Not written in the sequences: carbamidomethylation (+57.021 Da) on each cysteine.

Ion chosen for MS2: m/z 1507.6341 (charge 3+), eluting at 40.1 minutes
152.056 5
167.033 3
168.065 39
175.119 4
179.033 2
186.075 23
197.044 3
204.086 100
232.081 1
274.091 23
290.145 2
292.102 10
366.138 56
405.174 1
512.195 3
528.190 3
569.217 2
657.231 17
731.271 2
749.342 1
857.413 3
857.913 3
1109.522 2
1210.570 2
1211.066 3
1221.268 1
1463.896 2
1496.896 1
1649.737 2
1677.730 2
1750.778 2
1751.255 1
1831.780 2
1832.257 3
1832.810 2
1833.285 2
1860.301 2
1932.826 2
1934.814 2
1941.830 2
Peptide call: unknown

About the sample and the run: The protease here was trypsin. Fragmentation | HCD.